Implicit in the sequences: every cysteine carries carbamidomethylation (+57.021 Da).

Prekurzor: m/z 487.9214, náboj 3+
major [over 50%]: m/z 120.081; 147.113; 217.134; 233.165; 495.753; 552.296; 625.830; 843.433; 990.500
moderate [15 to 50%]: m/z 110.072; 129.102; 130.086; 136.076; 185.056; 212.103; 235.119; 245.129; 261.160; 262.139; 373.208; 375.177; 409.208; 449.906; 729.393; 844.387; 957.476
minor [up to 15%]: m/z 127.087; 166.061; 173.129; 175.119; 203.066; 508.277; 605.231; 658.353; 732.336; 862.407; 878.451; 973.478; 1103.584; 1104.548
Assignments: {"F immonium": 120.081, "y1-H2O": 129.102, "y1-NH3": 130.086, "y1": 147.113, "b3": 212.103, "int PF-CO": 217.134, "int FL-CO": 233.165, "int PF": 245.129, "int FL": 261.160, "y3": 373.208, "y11+++": 449.906, "y8++": 495.753, "y9++": 552.296, "y10++": 625.830, "y5": 658.353, "y6": 729.393, "y7": 843.433, "y8-NH3": 973.478, "y8": 990.500, "y9": 1103.584}
Shortlist:
- GGPFLFNAREPEK 99%
Modifications: none
Formula: C67H100N18O19
Precursor mass error: +0.8 ppm
Explained intensity: 66%
Backbone bonds with an ion: 9 of 12
Measured neutral mass: 1460.742 Da

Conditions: The sample was obtained from Homo sapiens. Proteolysis: trypsin. Peptides were fragmented with HCD.